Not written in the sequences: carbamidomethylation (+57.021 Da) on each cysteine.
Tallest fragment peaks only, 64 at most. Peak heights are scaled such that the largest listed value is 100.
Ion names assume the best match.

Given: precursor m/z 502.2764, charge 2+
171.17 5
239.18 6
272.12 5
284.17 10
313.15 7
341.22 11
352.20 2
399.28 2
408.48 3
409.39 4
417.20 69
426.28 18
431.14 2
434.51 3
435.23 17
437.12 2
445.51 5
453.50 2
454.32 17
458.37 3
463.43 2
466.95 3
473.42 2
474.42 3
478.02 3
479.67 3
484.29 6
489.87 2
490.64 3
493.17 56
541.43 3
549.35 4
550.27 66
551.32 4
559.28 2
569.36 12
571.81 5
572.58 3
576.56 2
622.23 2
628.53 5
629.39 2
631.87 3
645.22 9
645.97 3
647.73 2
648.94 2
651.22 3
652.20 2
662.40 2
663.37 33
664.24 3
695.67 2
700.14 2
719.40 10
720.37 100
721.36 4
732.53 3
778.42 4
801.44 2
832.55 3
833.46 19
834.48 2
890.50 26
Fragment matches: 272.12 -> y2 | 435.23 -> y3 | 550.27 -> y4 | 663.37 -> y5 | 720.37 -> y6 | 833.46 -> y7 | 890.50 -> y8 | 171.17 -> b2 | 284.17 -> b3 | 341.22 -> b4 | 454.32 -> b5 | 569.36 -> b6 | 732.53 -> b7 | 801.44 -> b8-H2O | 426.28 -> a5 | 417.20 -> y7++ or y3-H2O | 493.17 -> prec-H2O++ | 664.24 -> y5 iso1 | 721.36 -> y6 iso1 | 834.48 -> y7 iso1
Proposed sequence: LGLGLDYSR[Label:13C(6)15N(4)] (confidence 0.99)
Monoisotopic mass: 1002.5374 Da
Error: +0.9 ppm
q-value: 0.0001
From protein: Valine--tRNA ligase (valS, A6QHJ8)
Position in protein: 133-141
Precursor neutral mass: 1002.538 Da

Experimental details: Sample organism: Staphylococcus aureus subsp. aureus str. Newman. Protease for the digest: trypsin. Precursors were fragmented using CID. Low-resolution MS/MS; allow 0.5 m/z on fragment masses.